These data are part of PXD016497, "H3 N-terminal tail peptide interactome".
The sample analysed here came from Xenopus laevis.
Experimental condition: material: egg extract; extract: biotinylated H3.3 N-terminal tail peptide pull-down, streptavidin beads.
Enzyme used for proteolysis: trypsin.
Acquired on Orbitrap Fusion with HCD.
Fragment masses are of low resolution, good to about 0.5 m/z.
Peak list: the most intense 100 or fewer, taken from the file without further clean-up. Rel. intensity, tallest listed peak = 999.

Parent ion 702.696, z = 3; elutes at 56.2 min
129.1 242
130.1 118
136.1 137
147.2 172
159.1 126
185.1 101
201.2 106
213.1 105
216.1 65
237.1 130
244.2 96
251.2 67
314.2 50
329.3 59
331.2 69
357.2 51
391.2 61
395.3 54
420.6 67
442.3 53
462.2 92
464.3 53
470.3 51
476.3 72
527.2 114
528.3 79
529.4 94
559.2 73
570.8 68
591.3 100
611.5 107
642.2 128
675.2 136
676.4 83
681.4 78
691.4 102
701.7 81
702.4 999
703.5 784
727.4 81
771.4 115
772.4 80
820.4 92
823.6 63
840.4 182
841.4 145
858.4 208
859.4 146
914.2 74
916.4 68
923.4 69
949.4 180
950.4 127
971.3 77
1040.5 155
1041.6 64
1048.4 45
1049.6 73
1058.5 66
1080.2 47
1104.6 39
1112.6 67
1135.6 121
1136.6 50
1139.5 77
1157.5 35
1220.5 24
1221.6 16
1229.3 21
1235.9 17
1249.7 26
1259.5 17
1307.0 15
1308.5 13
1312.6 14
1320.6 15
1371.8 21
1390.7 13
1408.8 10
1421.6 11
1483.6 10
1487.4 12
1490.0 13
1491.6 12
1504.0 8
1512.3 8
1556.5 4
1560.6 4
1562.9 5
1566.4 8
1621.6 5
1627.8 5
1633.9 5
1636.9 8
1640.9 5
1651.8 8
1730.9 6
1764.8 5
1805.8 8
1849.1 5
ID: RLSAVDESLSVETQEAMLK
Confidence in the match: 99%
Molecular formula: C88H152N24O33S; Backbone bonds with an ion: 12 of 18; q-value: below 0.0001; Residues whose order the peaks leave open: R1-S3, A4-V5, S8-L9, T13-Q14, M17-L18
Fragment matches:
129.1  a1 or y1-H2O
147.2  y1
329.3  a3
357.2  b3
391.2  y3
462.2  y4
527.2  b5
591.3  y5
642.2  b6
771.4  b7
820.4  y7
840.4  b8-H2O or y15^2
858.4  b8 or b16^2
949.4  y8
950.4  y8 isotope
1048.4  y9
1058.5  b10
1135.6  y10
1136.6  y10 isotope
1157.5  b11